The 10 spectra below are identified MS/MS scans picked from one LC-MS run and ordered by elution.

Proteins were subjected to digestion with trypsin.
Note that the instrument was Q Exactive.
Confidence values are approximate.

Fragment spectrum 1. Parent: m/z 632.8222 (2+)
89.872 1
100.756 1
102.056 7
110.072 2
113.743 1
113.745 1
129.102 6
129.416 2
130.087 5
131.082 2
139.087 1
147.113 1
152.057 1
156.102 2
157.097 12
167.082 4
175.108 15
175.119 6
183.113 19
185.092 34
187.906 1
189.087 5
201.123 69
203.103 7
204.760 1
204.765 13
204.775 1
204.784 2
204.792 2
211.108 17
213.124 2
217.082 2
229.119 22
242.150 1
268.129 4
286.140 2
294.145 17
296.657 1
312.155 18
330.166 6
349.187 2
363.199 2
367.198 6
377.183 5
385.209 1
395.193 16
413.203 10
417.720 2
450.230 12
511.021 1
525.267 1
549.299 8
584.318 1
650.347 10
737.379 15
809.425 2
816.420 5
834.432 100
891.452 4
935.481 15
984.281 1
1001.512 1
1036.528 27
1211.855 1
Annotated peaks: [(102.056, "a1"), (157.097, "int. PS-CO"), (167.082, "int. PS-H2O"), (175.108, "int. TT-CO"), (175.119, "y1"), (185.092, "int. PS"), (189.087, "int. ST"), (201.123, "a2"), (203.103, "int. TT"), (211.108, "b2-H2O"), (229.119, "b2"), (268.129, "int. TPS-H2O"), (286.140, "int. TPS"), (312.155, "b3-H2O"), (330.166, "b3"), (363.199, "y3"), (385.209, "int. PSTV"), (413.203, "b4-H2O"), (417.720, "y8++"), (450.230, "y4"), (549.299, "y5"), (650.347, "y6"), (737.379, "y7"), (816.420, "y8-H2O"), (834.432, "y8"), (935.481, "y9"), (1036.528, "y10")]
Match: EVTTPSTVSSTR 0.99
Chemical formula: C51H89N15O22
Matched intensity: 77%
Residues the ladder does not order: E1-V2, S10-T11

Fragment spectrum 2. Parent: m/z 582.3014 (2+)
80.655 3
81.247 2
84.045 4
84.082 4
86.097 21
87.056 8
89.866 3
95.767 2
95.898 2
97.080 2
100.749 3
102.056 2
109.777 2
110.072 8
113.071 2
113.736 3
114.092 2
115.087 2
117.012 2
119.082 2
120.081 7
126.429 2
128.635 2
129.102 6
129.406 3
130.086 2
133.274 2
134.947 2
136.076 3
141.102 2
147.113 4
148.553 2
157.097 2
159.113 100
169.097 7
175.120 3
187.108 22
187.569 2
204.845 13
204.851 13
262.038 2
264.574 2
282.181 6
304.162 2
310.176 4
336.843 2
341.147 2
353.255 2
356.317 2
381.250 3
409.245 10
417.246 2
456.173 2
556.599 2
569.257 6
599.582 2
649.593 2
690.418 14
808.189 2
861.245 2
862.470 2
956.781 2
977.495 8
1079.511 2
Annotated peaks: [(84.082, "K-NH3 immonium"), (86.097, "L/I immonium"), (129.102, "y1-H2O"), (130.086, "y1-NH3"), (136.076, "Y immonium"), (147.113, "y1"), (159.113, "a2"), (169.097, "b2-H2O"), (187.108, "b2"), (282.181, "int. PAI"), (310.176, "y2"), (341.147, "b4-H2O"), (381.250, "int. PAIV"), (409.245, "y3"), (456.173, "b5-H2O"), (690.418, "y6"), (862.470, "y8"), (977.495, "y9")]
Match: SVDGDPAIVYK 0.99
Chemical formula: C52H82N12O18
Matched intensity: 61%
Residues the ladder does not order: S1-V2, G4-D5, P6-I8

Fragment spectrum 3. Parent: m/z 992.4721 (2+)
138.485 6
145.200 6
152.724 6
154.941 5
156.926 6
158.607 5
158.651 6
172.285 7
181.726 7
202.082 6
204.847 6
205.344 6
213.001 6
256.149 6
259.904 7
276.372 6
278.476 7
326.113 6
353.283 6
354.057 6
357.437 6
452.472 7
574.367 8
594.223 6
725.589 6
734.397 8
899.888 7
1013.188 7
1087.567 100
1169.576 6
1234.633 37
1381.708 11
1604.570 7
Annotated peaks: [(202.082, "int. SN"), (574.367, "y5"), (734.397, "y6"), (1087.567, "y9"), (1234.633, "y10"), (1381.708, "y11")]
Match: ADSGASNFFPQQC[Carbamidomethyl]SALRK 0.90
Chemical formula: C84H130N26O28S
Matched intensity: 51%
Residues the ladder does not order: A1-N7, P10-Q12, S14-K18

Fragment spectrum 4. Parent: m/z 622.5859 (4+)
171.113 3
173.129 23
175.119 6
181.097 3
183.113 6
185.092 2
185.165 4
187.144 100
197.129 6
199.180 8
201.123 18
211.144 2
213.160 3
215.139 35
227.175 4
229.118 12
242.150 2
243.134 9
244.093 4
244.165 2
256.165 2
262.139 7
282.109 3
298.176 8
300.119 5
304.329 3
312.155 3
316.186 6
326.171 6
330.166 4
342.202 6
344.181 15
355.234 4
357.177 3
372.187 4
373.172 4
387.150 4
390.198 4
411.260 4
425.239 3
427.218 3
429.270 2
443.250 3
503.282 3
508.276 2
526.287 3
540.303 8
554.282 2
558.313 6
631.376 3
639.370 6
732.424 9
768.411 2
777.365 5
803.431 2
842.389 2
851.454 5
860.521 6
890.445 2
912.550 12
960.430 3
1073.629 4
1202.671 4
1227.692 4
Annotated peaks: [(173.129, "int. SI-CO"), (183.113, "int. SI-H2O"), (185.092, "int. PS"), (187.144, "a2"), (197.129, "b2-H2O"), (201.123, "int. SI"), (215.139, "b2"), (229.118, "int. EV"), (242.150, "int. IQ"), (243.134, "int. LE"), (244.093, "int. EN"), (262.139, "y2"), (282.109, "int. PSD-H2O"), (298.176, "b3-H2O"), (300.119, "int. PSD"), (312.155, "int. SIE-H2O"), (316.186, "b3"), (326.171, "int. VEP"), (330.166, "int. SIE"), (342.202, "int. LEV"), (344.181, "int. TLE"), (357.177, "int. IEN"), (372.187, "y3-H2O"), (373.172, "y3-NH3"), (387.150, "int. PSDS"), (390.198, "y3"), (411.260, "b4-H2O"), (429.270, "b4"), (443.250, "int. TLEV"), (503.282, "y4"), (540.303, "b5-H2O"), (558.313, "b5"), (631.376, "y5"), (639.370, "b6-H2O"), (732.424, "y6"), (768.411, "b7-H2O"), (851.454, "y15++"), (860.521, "y7"), (1073.629, "y9"), (1202.671, "y10")]
Match: TITLEVEPSDSIENVKTKIQDK 0.99
Chemical formula: C107H183N27O40
Matched intensity: 81%
Residues the ladder does not order: T1-I2, V6-E7, P8-I12, N14-V15, D21-K22

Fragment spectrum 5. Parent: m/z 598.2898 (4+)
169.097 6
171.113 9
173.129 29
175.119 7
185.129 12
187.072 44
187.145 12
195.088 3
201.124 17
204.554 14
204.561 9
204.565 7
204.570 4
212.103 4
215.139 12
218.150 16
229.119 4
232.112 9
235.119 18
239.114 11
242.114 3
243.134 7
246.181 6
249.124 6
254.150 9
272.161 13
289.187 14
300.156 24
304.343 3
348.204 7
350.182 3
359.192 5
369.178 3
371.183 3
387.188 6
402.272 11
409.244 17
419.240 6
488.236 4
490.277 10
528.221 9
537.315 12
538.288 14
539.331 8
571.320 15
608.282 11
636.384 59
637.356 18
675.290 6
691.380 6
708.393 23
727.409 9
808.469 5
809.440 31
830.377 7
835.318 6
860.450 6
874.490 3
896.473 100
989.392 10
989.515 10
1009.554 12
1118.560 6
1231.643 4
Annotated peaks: [(201.124, "y2-NH3"), (212.103, "b3"), (218.150, "y2"), (272.161, "y3-NH3"), (289.187, "y3"), (348.204, "int. PHL"), (402.272, "y4"), (419.240, "int. PHLA"), (490.277, "int. PHLAA"), (539.331, "y5"), (636.384, "y6"), (874.490, "y8"), (989.392, "b9"), (989.515, "y9"), (1118.560, "y10"), (1231.643, "y11")]
Match: GPGGFHEFC[Carbamidomethyl]VALEDTHPHLAAK 0.99
Chemical formula: C107H156N30O31S
Matched intensity: 25%
Residues the ladder does not order: G1-G3, G4-C9, V10-A11, T15-H16, A21-K22

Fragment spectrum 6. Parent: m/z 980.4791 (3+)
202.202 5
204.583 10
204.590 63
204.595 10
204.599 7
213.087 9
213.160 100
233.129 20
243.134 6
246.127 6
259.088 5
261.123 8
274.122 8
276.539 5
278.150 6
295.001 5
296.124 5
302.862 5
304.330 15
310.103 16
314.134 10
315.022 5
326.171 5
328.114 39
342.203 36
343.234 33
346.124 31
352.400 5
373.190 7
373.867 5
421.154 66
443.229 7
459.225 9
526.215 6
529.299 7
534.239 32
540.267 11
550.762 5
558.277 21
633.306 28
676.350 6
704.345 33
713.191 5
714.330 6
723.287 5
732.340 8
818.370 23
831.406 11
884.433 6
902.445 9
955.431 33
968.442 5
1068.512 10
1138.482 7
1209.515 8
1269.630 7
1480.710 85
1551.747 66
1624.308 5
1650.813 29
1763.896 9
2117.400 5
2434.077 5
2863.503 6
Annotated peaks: [(213.087, "int. DP"), (213.160, "b2"), (233.129, "int. PY-CO"), (243.134, "int. IE"), (246.127, "int. C[Carbamidomethyl]I-CO"), (261.123, "int. PY"), (274.122, "int. C[Carbamidomethyl]I"), (296.124, "int. TDP-H2O"), (314.134, "int. TDP"), (326.171, "int. EPV"), (328.114, "int. ETD-H2O"), (342.203, "b3"), (343.234, "y3"), (346.124, "int. ETD"), (373.190, "int. C[Carbamidomethyl]IV"), (421.154, "int. PYC[Carbamidomethyl]"), (459.225, "int. PTPY"), (529.299, "y5"), (534.239, "int. PYC[Carbamidomethyl]I"), (540.267, "b5-H2O"), (558.277, "b5"), (633.306, "int. PYC[Carbamidomethyl]IV"), (704.345, "int. PYC[Carbamidomethyl]IVA"), (732.340, "y13-NH3++"), (818.370, "y7"), (955.431, "y8"), (1068.512, "y9"), (1480.710, "y13"), (1551.747, "y14"), (1650.813, "y15"), (1763.896, "y16")]
Match: VIETDPTPYC[Carbamidomethyl]IVAPDTVIHC[Carbamidomethyl]EGEPVK 0.90
Chemical formula: C129H203N31O43S2
Matched intensity: 74%
Residues the ladder does not order: V1-I2, T4-D5, P6-C10, P14-V17, C20-E21, G22-E23, P24-K26

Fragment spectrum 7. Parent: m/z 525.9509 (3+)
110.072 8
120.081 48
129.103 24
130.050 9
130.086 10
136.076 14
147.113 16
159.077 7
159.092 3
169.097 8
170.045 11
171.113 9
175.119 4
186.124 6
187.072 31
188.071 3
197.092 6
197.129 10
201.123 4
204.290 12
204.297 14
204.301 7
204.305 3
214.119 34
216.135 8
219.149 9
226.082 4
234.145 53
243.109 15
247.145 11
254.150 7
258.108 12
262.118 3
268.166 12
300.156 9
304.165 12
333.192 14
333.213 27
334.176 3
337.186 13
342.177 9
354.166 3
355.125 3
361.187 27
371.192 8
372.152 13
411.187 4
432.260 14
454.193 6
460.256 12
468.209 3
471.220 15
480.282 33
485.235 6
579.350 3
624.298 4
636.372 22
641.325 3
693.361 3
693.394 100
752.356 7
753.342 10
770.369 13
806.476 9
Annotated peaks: [(120.081, "F immonium"), (129.103, "y1-H2O"), (130.086, "y1-NH3"), (147.113, "y1"), (159.077, "int. GE-CO"), (171.113, "int. LG"), (186.124, "a2"), (187.072, "int. GE"), (197.092, "b2-NH3"), (214.119, "b2"), (216.135, "y2-H2O"), (219.149, "int. VF-CO"), (234.145, "y2"), (243.109, "int. NQ"), (247.145, "int. VF"), (258.108, "int. QE"), (300.156, "int. ELG"), (304.165, "int. GVF"), (333.213, "y3"), (334.176, "int. FVS"), (342.177, "b3"), (361.187, "int. GGVF"), (371.192, "int. QEL"), (372.152, "int. NQE"), (454.193, "b4-NH3"), (471.220, "b4"), (480.282, "y4"), (485.235, "int. NQEL"), (579.350, "y5"), (624.298, "b6-NH3"), (636.372, "y6"), (641.325, "b6"), (693.394, "y7"), (752.356, "b7-H2O"), (753.342, "b7-NH3"), (770.369, "b7"), (806.476, "y8")]
Match: VNQELGEIGGVFVSK 0.99
Chemical formula: C70H114N18O23
Matched intensity: 76%
Residues the ladder does not order: V1-N2, L5-G6

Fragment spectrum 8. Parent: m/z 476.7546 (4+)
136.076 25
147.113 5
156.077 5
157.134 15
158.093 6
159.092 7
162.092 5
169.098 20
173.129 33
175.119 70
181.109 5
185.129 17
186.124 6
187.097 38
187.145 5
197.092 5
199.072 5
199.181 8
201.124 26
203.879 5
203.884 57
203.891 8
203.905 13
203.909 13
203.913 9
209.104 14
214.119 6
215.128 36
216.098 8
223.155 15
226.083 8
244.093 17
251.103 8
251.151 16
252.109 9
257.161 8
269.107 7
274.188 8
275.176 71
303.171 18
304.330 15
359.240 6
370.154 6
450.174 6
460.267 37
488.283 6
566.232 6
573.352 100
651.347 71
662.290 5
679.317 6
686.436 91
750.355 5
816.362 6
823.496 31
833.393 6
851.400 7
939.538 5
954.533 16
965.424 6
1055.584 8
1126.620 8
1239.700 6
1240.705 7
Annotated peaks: [(158.093, "y1-NH3"), (159.092, "W immonium"), (175.119, "y1"), (186.124, "a2"), (197.092, "b2-NH3"), (214.119, "b2"), (257.161, "y2-NH3"), (274.188, "y2"), (370.154, "int. TMH"), (460.267, "y3"), (573.352, "y4"), (686.436, "y5"), (823.496, "y6"), (954.533, "y7"), (1055.584, "y8"), (1126.620, "y9"), (1239.700, "y10"), (1240.705, "y10 isotope")]
Match: VNENHALATMHLLWVR 0.99
Chemical formula: C85H134N26O22S
Matched intensity: 38%
Residues the ladder does not order: V1-N2, E3-A6

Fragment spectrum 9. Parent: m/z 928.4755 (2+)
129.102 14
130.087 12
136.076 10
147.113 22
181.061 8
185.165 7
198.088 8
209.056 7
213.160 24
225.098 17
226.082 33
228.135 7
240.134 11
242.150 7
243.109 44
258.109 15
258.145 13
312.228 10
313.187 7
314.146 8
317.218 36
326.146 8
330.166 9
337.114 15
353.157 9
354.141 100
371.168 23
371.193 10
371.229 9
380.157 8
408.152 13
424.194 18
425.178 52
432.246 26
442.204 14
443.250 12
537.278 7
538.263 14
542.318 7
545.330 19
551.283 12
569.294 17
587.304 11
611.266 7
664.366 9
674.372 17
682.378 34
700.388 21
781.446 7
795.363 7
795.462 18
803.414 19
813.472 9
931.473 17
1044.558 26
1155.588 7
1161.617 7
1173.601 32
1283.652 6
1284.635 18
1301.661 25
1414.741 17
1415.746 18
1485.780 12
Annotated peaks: [(129.102, "y1-H2O"), (130.087, "y1-NH3"), (147.113, "y1"), (225.098, "b2-H2O"), (226.082, "b2-NH3"), (242.150, "int. LQ"), (243.109, "b2"), (258.109, "int. QE"), (313.187, "int. QAL"), (314.146, "int. NQA"), (317.218, "y3"), (353.157, "b3-H2O"), (354.141, "b3-NH3"), (371.168, "b3"), (371.193, "int. LQE"), (424.194, "b4-H2O"), (425.178, "b4-NH3"), (432.246, "y4"), (442.204, "b4"), (537.278, "b5-H2O"), (538.263, "b5-NH3"), (545.330, "y5"), (587.304, "y10++"), (674.372, "y6"), (795.363, "b7-NH3"), (803.414, "y7"), (931.473, "y8"), (1044.558, "y9"), (1155.588, "y10-H2O"), (1173.601, "y10"), (1283.652, "y11-H2O"), (1284.635, "y11-NH3"), (1301.661, "y11"), (1414.741, "y12"), (1415.746, "y12 isotope"), (1485.780, "y13")]
Match: QNQALQELQEEIDGLK 0.99
Chemical formula: C78H130N22O30
Matched intensity: 69%
Residues the ladder does not order: Q1-N2, G14-L15

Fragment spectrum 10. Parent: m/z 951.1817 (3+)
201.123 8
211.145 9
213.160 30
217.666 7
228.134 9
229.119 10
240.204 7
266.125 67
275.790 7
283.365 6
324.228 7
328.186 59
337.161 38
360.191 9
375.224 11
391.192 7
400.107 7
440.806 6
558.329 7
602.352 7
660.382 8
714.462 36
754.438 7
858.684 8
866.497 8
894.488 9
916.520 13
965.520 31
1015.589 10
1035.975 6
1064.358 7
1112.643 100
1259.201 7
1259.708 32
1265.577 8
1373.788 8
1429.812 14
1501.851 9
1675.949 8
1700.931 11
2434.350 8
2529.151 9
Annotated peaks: [(201.123, "int. DL-CO"), (211.145, "int. PI"), (228.134, "int. NL"), (229.119, "int. DL"), (266.125, "b3"), (324.228, "int. PIL"), (337.161, "b4"), (558.329, "int. PILYA"), (660.382, "b7"), (714.462, "y6"), (894.488, "b9"), (916.520, "y8"), (965.520, "b10"), (1015.589, "y9"), (1112.643, "y10"), (1259.708, "y11"), (1429.812, "y13"), (1700.931, "y16")]
Match: GHAAPILYAAWAEAGLFPVSDLANLRK 0.90
Chemical formula: C133H203N35O35
Matched intensity: 62%
Residues the ladder does not order: G1-A3, P5-L7, Y8-A9, A12-A14, G15-L16, S20-D21, L22-K27